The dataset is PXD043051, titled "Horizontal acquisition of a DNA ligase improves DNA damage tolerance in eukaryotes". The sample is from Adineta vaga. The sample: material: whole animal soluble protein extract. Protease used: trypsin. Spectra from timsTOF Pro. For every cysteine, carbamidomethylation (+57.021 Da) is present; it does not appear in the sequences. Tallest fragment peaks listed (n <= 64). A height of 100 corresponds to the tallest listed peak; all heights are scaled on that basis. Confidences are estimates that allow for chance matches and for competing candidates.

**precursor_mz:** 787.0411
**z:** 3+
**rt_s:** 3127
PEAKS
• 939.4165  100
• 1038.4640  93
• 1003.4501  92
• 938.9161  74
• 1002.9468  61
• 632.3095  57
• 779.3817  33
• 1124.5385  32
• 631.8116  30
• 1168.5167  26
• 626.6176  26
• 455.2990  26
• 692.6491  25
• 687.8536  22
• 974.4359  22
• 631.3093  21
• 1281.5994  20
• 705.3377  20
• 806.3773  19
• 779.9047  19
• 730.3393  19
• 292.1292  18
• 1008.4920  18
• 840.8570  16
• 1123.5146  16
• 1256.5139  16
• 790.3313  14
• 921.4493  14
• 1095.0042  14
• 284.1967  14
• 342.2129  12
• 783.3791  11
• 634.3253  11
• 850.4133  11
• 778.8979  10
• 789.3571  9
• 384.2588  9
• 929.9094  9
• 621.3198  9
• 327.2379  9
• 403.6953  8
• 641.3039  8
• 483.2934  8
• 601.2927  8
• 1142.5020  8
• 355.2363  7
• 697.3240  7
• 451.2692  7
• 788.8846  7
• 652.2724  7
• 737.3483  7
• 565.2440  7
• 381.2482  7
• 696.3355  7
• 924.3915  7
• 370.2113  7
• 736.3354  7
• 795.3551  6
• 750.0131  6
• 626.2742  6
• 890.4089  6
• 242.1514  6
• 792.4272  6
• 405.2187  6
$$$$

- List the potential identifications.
  LGIAGAPVTHWDGYDTHYTER - 0.99

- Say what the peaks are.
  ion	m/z
internal GIA	242.1514
b(3)+	284.1967
a(4)+	327.2379
b(4)+	355.2363
y(6)++	403.6953
a(6)+	455.2990
b(6)+	483.2934
y(18)+++	692.6491
y(5)+	705.3377
y(19)+++	730.3393
y(6)-NH3+	789.3571
y(12)++	790.3313
y(6)+	806.3773
y(13)++	840.8570
y(15)-H2O++	929.9094
y(15)++	938.9161
y(15)++ M+1	939.4165
y(16)++	974.4359
y(17)++	1002.9468
y(17)++ M+1	1003.4501
y(18)++	1038.4640
y(19)++	1095.0042
y(20)++	1123.5146
y(10)+	1256.5139